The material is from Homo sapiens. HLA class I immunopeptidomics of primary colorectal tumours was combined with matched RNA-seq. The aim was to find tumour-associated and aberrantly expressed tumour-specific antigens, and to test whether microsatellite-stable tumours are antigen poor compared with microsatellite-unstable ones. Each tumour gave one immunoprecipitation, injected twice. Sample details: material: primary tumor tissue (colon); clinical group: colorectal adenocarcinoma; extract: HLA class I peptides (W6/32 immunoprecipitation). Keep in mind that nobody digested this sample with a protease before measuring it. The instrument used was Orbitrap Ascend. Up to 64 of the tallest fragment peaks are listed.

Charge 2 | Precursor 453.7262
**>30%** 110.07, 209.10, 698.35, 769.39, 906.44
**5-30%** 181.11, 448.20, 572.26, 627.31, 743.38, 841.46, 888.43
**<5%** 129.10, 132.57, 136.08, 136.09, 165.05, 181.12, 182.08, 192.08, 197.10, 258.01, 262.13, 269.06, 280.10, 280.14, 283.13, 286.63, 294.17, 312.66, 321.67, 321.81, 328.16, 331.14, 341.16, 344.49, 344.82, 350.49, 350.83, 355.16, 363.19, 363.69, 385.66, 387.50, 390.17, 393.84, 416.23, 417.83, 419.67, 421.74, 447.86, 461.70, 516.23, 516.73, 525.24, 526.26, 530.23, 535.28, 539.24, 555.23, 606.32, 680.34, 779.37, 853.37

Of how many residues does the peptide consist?
Residue count: 8.

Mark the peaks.
182.08 (y1+ +Y), 283.13 (y2+ +T), 526.26 (y4+ +SR), 627.31 (y5+ +T), 698.35 (y6+ +A), 769.39 (y7+ +A), 209.10 (b2+ +HA), 280.14 (b3+ +A), 312.66 (b6++ +TSR), 363.19 (b7++ +T), 680.34 (y6-H2O+), 341.16 (y6-NH3++), 262.13 (b3-H2O+), 181.11 (a2+), 906.44 (p+), 416.23 (ATSR internal), 110.07 (imm(H)), 136.08 (imm(Y))

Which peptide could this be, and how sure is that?
HAATSRTY, probability 0.99